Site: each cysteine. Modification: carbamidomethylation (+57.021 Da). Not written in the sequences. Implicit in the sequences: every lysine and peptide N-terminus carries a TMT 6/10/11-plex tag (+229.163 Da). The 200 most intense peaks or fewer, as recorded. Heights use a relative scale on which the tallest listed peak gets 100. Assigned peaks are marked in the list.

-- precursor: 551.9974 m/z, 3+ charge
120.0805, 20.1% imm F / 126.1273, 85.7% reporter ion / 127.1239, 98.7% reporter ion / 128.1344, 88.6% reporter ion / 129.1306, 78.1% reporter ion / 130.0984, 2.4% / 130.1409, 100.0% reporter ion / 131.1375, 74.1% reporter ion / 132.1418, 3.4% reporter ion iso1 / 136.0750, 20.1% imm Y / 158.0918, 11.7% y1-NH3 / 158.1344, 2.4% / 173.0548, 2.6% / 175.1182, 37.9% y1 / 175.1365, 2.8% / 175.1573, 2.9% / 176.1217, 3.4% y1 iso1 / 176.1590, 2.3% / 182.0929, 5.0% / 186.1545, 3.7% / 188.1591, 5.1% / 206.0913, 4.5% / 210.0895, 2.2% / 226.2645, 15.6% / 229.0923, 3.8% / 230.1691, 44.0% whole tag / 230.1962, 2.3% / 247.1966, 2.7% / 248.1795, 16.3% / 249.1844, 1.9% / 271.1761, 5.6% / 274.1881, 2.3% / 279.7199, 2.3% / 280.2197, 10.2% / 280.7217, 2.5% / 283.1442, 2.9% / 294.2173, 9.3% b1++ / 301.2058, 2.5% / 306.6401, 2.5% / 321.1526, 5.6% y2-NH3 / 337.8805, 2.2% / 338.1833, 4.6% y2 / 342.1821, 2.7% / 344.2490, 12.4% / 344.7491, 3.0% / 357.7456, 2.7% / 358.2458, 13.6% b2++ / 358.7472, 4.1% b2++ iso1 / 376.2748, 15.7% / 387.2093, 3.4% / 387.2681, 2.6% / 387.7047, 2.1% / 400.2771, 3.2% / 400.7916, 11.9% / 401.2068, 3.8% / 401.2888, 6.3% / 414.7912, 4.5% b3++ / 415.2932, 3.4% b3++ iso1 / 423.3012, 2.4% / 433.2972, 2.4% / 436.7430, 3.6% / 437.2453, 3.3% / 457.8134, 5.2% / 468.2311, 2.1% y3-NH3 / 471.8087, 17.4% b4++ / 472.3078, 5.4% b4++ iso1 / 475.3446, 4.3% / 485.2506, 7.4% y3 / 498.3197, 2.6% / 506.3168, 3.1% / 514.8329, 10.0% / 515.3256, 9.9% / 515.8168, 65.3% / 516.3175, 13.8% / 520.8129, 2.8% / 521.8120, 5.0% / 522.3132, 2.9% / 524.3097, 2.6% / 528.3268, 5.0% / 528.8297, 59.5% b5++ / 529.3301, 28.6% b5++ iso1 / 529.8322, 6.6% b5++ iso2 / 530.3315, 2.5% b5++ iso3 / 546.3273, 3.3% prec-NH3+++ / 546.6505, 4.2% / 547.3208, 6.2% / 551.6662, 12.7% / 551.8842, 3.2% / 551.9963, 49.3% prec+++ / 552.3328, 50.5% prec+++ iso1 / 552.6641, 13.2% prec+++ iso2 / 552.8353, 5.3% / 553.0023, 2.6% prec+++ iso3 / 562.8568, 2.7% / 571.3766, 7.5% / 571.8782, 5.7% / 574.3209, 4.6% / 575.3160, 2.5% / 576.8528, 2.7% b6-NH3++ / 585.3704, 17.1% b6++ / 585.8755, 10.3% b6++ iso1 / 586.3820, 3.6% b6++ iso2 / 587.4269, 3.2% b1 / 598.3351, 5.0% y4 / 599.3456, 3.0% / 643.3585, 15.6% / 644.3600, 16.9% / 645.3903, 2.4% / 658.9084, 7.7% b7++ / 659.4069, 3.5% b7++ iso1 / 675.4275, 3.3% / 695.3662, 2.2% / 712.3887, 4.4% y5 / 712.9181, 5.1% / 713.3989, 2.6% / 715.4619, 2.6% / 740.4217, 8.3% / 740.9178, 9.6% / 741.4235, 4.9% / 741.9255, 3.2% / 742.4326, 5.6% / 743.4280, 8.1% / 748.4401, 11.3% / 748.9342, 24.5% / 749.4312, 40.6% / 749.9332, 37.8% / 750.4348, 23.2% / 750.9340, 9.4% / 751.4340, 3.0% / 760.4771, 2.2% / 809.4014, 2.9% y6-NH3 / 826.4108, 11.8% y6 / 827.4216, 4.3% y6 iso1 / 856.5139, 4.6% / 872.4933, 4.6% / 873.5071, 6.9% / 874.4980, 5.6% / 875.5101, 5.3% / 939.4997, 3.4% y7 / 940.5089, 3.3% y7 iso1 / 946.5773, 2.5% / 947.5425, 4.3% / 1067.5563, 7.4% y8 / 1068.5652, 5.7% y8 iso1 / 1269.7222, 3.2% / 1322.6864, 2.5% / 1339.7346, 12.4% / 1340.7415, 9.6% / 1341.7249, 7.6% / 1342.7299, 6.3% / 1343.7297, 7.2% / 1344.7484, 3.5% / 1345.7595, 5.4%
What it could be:
* KQINNIFYR	near certain, 99%
Mods: only the fixed ones | Molecular formula: C71[13C]8H126N18[15N]2O18 | Calculated mass: 1652.9768 Da | Precursor mass error: -3.9 ppm | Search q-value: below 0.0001 | Protein match: Serine/threonine-protein phosphatase 2A 56 kDa regulatory subunit gamma isoform (PPP2R5C, Q13362) | Protein positions: 202-210 | Observed mass: 1652.970 Da | Residues whose order the peaks leave open: none

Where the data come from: The sample analysed here came from Homo sapiens. Sample conditions: strain: SaOS-2; material: osteosarcoma cells; tmt mix: MST4 overexpression and empty vector control, three replicates each. Protease for the digest: trypsin. The measurements used Orbitrap Fusion as the mass spectrometer and HCD for fragmentation.